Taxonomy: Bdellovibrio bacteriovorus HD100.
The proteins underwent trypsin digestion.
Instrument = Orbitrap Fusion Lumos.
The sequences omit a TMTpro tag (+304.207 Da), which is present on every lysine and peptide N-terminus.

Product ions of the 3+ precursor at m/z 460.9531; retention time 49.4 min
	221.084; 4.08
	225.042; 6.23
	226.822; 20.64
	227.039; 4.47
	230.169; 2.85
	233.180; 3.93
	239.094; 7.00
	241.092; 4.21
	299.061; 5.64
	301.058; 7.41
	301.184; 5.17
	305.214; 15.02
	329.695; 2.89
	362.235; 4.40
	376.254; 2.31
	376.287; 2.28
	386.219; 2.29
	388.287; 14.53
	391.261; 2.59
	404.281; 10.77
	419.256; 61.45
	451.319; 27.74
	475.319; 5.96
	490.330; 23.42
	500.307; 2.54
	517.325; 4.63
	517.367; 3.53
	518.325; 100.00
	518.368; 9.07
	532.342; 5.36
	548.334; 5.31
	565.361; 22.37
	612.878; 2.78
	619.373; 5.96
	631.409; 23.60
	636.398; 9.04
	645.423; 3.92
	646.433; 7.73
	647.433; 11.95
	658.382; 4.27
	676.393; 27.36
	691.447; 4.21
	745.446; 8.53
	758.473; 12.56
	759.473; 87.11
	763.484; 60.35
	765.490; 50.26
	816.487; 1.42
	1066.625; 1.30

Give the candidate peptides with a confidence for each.
NVLNANK, probability 0.99

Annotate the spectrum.
518.33 b2
419.26 b1
451.32 y1
631.41 b3
490.33 a2
565.36 y2
305.21 whole tag
636.40 y3
745.45 b4
619.37 y3-NH3
548.33 y2-NH3
391.26 a1
816.49 b5

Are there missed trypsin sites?
There are none.

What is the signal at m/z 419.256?
The identity of the m/z 419.256 peak is b1: the first residue (N), charge 1+.

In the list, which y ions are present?
y1, y2 and y3.

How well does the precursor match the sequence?
The calculated m/z equals 460.9533; accordingly, the error equals -0.5 ppm.